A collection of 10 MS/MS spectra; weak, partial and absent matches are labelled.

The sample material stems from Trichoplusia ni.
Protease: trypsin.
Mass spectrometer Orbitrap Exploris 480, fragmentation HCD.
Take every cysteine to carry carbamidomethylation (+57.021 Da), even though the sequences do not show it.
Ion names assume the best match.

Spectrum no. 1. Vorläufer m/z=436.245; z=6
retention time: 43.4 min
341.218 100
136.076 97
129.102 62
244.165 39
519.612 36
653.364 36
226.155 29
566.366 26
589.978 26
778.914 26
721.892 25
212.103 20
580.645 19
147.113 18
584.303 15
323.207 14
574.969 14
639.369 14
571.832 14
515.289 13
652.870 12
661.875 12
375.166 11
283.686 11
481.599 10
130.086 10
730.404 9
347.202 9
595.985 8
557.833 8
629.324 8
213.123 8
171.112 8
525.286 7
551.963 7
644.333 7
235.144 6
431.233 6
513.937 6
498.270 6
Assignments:
  147.113 y1 +K
  244.165 y2 +P
  341.218 y3 +P
  171.112 y3^2+
  566.366 y5 +PK
  283.686 y5^2+
  347.202 y9^3+
  661.875 b10^2+
  730.404 b11^2+ +H
  525.286 b12^3+ +N
  129.102 y1-H2O
  130.086 y1-NH3
  226.155 y2-H2O
  323.207 y3-H2O
  515.289 b8-NH3^2+
  571.832 b9-NH3^2+
  652.870 b10-H2O^2+
  653.364 b10-NH3^2+
  721.892 b11-NH3^2+
  778.914 b12-NH3^2+
  212.103 int NP
  375.166 int PNY
  136.076 imm Y
Leading candidate: QLLRRHQNLYHNPNYVPKPPK [90%]
Mods: none
Calculated mass: 2611.4248 Da
Order taken from the database: Q1-Y10, P13-V16, P17-K18

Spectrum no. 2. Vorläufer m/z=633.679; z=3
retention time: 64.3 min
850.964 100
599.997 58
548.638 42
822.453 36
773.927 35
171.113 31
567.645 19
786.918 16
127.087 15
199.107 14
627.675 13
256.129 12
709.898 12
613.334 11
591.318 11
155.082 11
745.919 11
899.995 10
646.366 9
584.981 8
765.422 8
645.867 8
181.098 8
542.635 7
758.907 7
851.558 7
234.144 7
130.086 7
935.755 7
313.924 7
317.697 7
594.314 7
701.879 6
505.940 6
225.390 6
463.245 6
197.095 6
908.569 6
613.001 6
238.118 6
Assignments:
  645.867 y12^2+
  709.898 y13^2+ +Q
  773.927 y15^2+ +GA
  822.453 y16^2+ +P
  548.638 y16^3+
  850.964 y17^2+ +G
  567.645 y17^3+
  599.997 y18^3+ +P
  199.107 b2 +TP
  256.129 b3 +G
  130.086 y1-NH3
  181.098 b2-H2O
  238.118 b3-H2O
  171.113 a2
  627.675 precursor-H2O^3+
  127.087 int PG-CO
  155.082 int PG
  646.366 y12^2+ M+1
Leading candidate: TPGPGAQSALRALARSSMK [90%]
Mods: none
Calculated mass: 1898.0156 Da
Order taken from the database: G5-A6, S8-K19

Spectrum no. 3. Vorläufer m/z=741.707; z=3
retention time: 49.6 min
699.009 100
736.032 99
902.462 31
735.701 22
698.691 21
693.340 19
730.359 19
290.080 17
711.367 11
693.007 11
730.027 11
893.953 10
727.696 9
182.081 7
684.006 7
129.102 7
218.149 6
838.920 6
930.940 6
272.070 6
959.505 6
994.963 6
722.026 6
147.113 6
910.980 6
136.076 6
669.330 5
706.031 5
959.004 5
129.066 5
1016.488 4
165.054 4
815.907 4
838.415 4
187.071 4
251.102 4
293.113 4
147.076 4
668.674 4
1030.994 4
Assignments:
  147.113 y1 +K
  218.149 y2 +A
  910.980 y16^2+
  698.691 y18^3+ +CI
  290.080 b2 +EC
  129.102 y1-H2O
  902.462 y16-NH3^2+
  959.004 y17-NH3^2+
  272.070 b2-H2O
  930.940 b16-NH3^2+
  994.963 b17-NH3^2+
  735.701 precursor-H2O^3+
  736.032 precursor-NH3^3+
  959.505 y17-NH3^2+ M+1
Leading candidate: ECIPFRRFNGGVGRCAQAK [90%]
Mods: only the fixed ones
Calculated mass: 2222.0949 Da
Order taken from the database: P4-Q17

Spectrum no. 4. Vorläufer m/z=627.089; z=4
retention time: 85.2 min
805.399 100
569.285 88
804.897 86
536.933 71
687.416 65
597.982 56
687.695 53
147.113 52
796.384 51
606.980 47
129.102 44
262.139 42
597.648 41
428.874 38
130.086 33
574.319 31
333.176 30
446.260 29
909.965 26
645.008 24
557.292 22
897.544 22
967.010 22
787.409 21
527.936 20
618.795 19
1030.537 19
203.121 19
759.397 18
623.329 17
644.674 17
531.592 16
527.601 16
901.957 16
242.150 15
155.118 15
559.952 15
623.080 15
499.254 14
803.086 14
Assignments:
  147.113 y1 +K
  262.139 y2 +D
  333.176 y3 +A
  446.260 y4 +L
  574.319 y5 +Q
  897.544 y8 +PLI
  428.874 b9^3+
  804.897 b12^2+ +LPN
  536.933 b12^3+
  569.285 b13^3+ +P
  909.965 b14^2+ +L
  606.980 b14^3+
  644.674 b15^3+ +I
  1030.537 b16^2+ +Q
  129.102 y1-H2O
  130.086 y1-NH3
  557.292 y5-NH3
  796.384 b12-NH3^2+
  203.121 a2
  242.150 int IQ
  645.008 b15^3+ M+1
  805.399 b12^2+ M+1
Leading candidate: VMCFYRRRDLPNPLIQLADK [90%]
Mods: only the fixed ones
Calculated mass: 2504.3144 Da
Order taken from the database: V1-D9, L10-N12

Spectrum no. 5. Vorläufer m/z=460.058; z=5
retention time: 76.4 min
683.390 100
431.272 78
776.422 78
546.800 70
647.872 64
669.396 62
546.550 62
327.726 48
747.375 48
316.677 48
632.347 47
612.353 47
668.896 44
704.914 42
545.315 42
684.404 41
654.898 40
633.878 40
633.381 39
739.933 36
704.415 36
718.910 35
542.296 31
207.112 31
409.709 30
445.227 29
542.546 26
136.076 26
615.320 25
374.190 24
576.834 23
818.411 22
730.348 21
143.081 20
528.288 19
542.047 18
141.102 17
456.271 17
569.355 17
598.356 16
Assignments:
  431.272 y4
  545.315 y5 +N
  632.347 y6 +S
  316.677 y6^2+
  747.375 y7 +D
  374.190 y7^2+
  818.411 y8 +A
  409.709 y8^2+
  445.227 y9^2+ +A
  456.271 b3 +LWR
  569.355 b4 +L
  633.381 b10^2+
  668.896 b11^2+ +A
  704.415 b12^2+ +A
  739.933 b13^2+ +A
  528.288 y5-NH3
  615.320 y6-NH3
  730.348 y7-NH3
  633.878 b10^2+ M+1
  669.396 b11^2+ M+1
  704.914 b12^2+ M+1
Leading candidate: LWRLLAERLNAAAADSNGARK [99%]
Mods: none
Calculated mass: 2295.2560 Da
Order taken from the database: L1-R3, L5-N10, G18-K21

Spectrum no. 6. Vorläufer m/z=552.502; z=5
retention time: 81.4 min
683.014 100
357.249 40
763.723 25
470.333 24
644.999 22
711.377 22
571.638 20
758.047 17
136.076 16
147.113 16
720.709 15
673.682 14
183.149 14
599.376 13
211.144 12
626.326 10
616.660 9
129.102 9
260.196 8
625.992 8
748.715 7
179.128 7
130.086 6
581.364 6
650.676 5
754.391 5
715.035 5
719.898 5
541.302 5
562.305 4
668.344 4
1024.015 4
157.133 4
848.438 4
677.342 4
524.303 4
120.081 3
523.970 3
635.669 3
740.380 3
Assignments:
  147.113 y1 +K
  260.196 y2 +L
  357.249 y3 +P
  179.128 y3^2+
  470.333 y4 +L
  599.376 y5 +E
  571.638 b14^3+
  625.992 b15^3+ +Y
  644.999 b16^3+ +G
  1024.015 b17^2+ +N
  683.014 b17^3+
  720.709 b18^3+ +L
  763.723 b19^3+ +E
  129.102 y1-H2O
  130.086 y1-NH3
  581.364 y5-H2O
  719.898 b12-NH3^2+
  848.438 b14-NH3^2+
  157.133 a2
  183.149 int LP-CO
  211.144 int LP
  120.081 imm F
  136.076 imm Y
  626.326 b15^3+ M+1
Leading candidate: AIRFQSTPRRELPCYGNLELPLK [90%]
Mods: only the fixed ones
Calculated mass: 2757.4748 Da
Order taken from the database: A1-C14

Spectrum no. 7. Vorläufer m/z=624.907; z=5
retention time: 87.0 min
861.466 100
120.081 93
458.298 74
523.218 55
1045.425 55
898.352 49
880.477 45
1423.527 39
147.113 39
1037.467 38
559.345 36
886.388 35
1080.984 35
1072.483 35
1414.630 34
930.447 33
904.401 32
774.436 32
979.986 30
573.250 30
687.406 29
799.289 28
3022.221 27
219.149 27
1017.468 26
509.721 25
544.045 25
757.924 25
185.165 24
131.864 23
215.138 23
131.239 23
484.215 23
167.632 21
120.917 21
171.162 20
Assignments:
  147.113 y1 +K
  458.298 y4 +PTL
  559.345 y5 +T
  687.406 y6 +Q
  774.436 y7 +S
  861.466 y8 +S
  799.289 b7
  898.352 b8 +V
  1045.425 b9 +F
  523.218 b9^2+
  1037.467 b18^2+
  1080.984 b19^2+ +S
  1072.483 b19-NH3^2+
  215.138 int TI
  120.081 imm F
Leading candidate: AM[Oxidation]GHPCEVFVIDTRTIDDSVSSQTPTLK [90%]
Mods: oxidation on M2
Calculated mass: 3119.4904 Da
Order taken from the database: A1-E7, V10-D18, P25-L27

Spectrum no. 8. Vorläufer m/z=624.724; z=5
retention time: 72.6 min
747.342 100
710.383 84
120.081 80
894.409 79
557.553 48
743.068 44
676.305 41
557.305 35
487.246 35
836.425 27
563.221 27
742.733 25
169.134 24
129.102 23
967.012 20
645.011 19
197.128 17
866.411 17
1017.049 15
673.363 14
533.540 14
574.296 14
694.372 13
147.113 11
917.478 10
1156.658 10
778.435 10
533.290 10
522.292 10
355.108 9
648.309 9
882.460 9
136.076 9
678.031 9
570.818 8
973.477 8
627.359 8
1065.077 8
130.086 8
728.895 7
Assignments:
  147.113 y1 +K
  574.296 y5
  673.363 y6 +V
  836.425 y7 +Y
  973.477 y8 +H
  487.246 y8^2+
  917.478 y17^2+
  967.012 y18^2+ +V
  645.011 y18^3+
  678.031 y19^3+ +V
  1065.077 y20^2+ +P
  710.383 y20^3+
  742.733 y21^3+ +P
  563.221 b6
  676.305 b7 +L
  747.342 b8 +A
  894.409 b9 +F
  129.102 y1-H2O
  130.086 y1-NH3
  648.309 a7
  866.411 a9
  169.134 int PV-CO
  197.128 int PV
  120.081 imm F
  136.076 imm Y
  743.068 y21^3+ M+1
Leading candidate: [Gln->pyro-Glu]-QGGAEHLAFPPVVAGGPRATHIHYVANNQK [90%]
Mods: cyclisation to pyroglutamate on the N-terminus
Calculated mass: 3118.5849 Da
Order taken from the database: Q1-H6, A14-I22, A26-Q29

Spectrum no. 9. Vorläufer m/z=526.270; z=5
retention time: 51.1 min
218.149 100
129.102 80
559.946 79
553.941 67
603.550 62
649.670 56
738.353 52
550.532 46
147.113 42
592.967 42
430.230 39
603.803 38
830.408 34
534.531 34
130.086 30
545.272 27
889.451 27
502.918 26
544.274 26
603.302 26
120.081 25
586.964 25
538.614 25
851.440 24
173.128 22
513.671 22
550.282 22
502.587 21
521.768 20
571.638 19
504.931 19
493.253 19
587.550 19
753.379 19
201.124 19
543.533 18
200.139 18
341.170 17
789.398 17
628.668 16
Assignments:
  147.113 y1 +K
  218.149 y2 +A
  430.230 y4 +PD
  544.274 y5 +N
  341.170 y6^2+ +H
  738.353 y7 +G
  851.440 y8 +I
  753.379 b14^2+
  502.587 b14^3+
  559.946 b16^3+ +AT
  592.967 b17^3+ +V
  649.670 b19^3+ +IG
  129.102 y1-H2O
  130.086 y1-NH3
  200.139 y2-H2O
  201.124 y2-NH3
  830.408 b16-H2O^2+
  120.081 imm F
  502.918 b14^3+ M+1
Leading candidate: M[Oxidation]GDRGRLARASGNFATVIGHNPDAK [90%]
Mods: oxidation on M1
Calculated mass: 2626.3146 Da
Order taken from the database: M1-F14, A15-T16, P22-D23

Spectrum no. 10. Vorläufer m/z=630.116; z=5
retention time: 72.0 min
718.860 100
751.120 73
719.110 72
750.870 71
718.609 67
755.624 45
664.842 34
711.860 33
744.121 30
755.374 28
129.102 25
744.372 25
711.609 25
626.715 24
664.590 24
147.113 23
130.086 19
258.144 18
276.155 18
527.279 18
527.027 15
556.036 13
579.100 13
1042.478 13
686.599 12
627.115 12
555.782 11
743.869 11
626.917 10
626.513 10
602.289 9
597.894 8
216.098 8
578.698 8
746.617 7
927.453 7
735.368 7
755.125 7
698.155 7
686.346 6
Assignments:
  147.113 y1 +K
  276.155 y2 +E
  578.698 y24^5+
  927.453 b9
  1042.478 b10 +D
  129.102 y1-H2O
  130.086 y1-NH3
  258.144 y2-H2O
  626.513 precursor-H2O^5+
  626.715 precursor-NH3^5+
  626.917 precursor-NH3^5+ M+1
  627.115 precursor-NH3^5+ M+2
Leading candidate: AADREIAAEDSIRVVCRFRPLNDSEEK [60%] / another sequence or form [40%]